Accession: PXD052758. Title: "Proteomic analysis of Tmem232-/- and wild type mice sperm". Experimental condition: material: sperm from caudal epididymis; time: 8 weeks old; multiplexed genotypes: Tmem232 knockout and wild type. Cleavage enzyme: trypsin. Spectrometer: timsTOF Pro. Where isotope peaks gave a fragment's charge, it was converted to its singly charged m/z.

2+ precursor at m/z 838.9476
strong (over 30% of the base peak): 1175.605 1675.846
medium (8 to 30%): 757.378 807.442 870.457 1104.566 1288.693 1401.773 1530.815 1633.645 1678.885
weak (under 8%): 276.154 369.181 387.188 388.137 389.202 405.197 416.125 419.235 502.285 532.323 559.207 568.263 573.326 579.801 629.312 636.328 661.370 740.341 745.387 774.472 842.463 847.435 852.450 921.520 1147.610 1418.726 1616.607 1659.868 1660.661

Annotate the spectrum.
369.181 b3-H2O; 387.188 b3; 388.137 internal EEE; 389.202 y3; 502.285 y4; 532.323 internal PHAIL; 573.326 y5; 579.801 b11-NH3++; 629.312 b5; 636.328 b12-NH3++; 661.370 internal PHAILE; 740.341 b7-NH3; 757.378 b7; 807.442 y7; 842.463 a8; 852.450 b8-H2O; 870.457 b8; 1104.566 b10; 1147.610 a11; 1175.605 b11; 1288.693 b12; 1401.773 b13; 1530.815 b14

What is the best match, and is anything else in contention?
KEEELGALPHAILEQ
Chance of being right: 99%

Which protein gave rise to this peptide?
Solute carrier family 2, facilitated glucose transporter member 5 (Slc2a5, Q9WV38), residues 487 to 501.

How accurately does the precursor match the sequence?
A theoretical m/z of 838.9463 puts the error at +1.5 ppm.

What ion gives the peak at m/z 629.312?
It is b5 at m/z 629.312: the first 5 residues (KEEEL), charge 1+.

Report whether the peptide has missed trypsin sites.
The chain stayed uncut after K1, which makes 1.